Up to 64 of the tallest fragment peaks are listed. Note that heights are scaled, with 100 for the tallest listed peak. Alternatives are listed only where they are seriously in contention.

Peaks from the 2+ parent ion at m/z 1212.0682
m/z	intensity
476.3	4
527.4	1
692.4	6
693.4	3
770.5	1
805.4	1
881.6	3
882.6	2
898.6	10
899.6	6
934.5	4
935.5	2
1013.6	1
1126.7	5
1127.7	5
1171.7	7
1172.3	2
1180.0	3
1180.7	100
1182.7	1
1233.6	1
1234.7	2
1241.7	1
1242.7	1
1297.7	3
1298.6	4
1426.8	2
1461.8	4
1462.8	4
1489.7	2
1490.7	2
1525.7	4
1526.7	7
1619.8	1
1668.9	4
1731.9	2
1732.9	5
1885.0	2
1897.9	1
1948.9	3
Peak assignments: 527.4 -> y5 | 770.5 -> y8 | 898.6 -> y9 | 1013.6 -> y10 | 1126.7 -> y11 | 1241.7 -> y12 | 476.3 -> b2 | 692.4 -> b4 | 934.5 -> b6 | 1182.7 -> b8 | 1297.7 -> b9 | 1525.7 -> b11 | 881.6 -> y9-NH3 | 693.4 -> b4 isotope | 882.6 -> y9-NH3 isotope | 899.6 -> y9 isotope | 935.5 -> b6 isotope | 1242.7 -> y12 isotope
Candidates, best first:
1. [TMT6plex]-MDTDLETM[Oxidation]DLDQGGEALAPR, firm
Modified residues: a TMT 6/10/11-plex tag on the N-terminus and oxidation on M8 | Theoretical neutral mass: 2422.1195 Da | Error: +1.0 ppm | Bond coverage: 9 of 19 | Neutral mass: 2422.122 Da | Residues the ladder does not order: M1-D2, T3-D4, L5-E6, T7-M8, G13-E15, A16-R20

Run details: Derived from Homo sapiens. Conditions of this sample: run type: fraction series; strain: Jurkat; material: cells; health: T-cell acute lymphoblastic leukemia cell line; time: 4 hours; tmt channels: vehicle (DMSO) x3, ALV1 1 µM, ALV2 1 µM; fraction: 16. Protease for the digest: trypsin. Tandem mass spectra were obtained on Orbitrap Fusion Lumos by means of CID fragmentation. Fragments were measured at unit resolution, so match them within 0.5 m/z.